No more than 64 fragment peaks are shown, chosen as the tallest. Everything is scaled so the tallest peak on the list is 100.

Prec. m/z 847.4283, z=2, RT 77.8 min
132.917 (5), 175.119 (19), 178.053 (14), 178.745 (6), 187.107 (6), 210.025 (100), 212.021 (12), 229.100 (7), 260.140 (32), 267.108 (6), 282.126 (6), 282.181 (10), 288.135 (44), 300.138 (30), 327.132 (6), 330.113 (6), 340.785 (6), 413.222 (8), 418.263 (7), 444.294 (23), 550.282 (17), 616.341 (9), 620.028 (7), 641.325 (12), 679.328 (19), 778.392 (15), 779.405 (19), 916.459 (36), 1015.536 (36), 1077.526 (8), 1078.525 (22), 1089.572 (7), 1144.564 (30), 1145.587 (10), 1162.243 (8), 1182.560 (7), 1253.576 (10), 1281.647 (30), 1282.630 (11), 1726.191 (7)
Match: MPALHEVHYGDAVVR
Confidence in the match: near certain
PTMs: none | Elemental formula: C75H116N22O21S | Precursor mass error: +0.8 ppm | Cleavages seen: 10 of 14 | Organism: Leishmania tarentolae | Observed mass: 1692.842 Da | Residues whose order the peaks leave open: M1-P2, G10-D11, A12-V14
Assigned peaks: 175.119 = y1, 229.100 = b2, 267.108 = internal HE, 282.126 = b3-H2O, 282.181 = internal PAL, 300.138 = b3, 413.222 = b4, 444.294 = y4, 550.282 = b5, 616.341 = y6, 641.325 = y11 2+, 679.328 = b6, 778.392 = b7, 779.405 = y7, 916.459 = y8, 1015.536 = y9, 1078.525 = b9, 1144.564 = y10, 1281.647 = y11

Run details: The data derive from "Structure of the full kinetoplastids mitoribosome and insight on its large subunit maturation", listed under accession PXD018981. Organisms in this study: Leishmania tarentolae and Trypanosoma cruzi cruzi. Proteins were cut into peptides with trypsin. The peptide ions were fragmented by HCD; the mass spectrometer was Q Exactive.